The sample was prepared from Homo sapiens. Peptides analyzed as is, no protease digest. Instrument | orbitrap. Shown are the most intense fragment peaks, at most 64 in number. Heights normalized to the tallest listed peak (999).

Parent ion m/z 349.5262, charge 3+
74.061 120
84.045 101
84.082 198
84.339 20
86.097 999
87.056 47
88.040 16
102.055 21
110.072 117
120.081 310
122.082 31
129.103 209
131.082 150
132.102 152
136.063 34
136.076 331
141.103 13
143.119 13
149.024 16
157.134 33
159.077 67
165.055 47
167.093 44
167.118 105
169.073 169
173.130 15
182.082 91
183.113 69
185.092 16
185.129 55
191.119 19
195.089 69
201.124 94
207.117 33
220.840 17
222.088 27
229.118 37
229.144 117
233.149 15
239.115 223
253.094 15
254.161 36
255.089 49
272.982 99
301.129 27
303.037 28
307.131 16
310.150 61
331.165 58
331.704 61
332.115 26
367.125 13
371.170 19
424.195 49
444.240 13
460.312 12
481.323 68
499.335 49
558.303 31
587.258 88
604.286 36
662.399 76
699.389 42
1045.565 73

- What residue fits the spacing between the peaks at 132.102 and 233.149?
  Here the gap is 101.047, a match for threonine (T) with its residue mass of 101.048.

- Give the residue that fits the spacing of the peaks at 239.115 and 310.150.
  The residue matching the gap of 71.035 is alanine (A), residue mass 71.037.

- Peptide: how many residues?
  It contains 9 residues.

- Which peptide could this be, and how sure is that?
  THANYKVTL (99%)

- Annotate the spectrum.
  * 74.061 = a1
* 84.082 = immonium K-NH3
* 86.097 = immonium L/I
* 87.056 = immonium N
* 110.072 = immonium H
* 132.102 = y1
* 136.076 = immonium Y
* 173.130 = internal VT-CO
* 183.113 = internal VT-H2O
* 201.124 = internal VT
* 233.149 = y2
* 239.115 = b2
* 310.150 = b3
* 424.195 = b4
* 460.312 = y4
* 587.258 = b5

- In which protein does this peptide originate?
  Huntingtin (HTT, P42858), residues 1246 to 1254.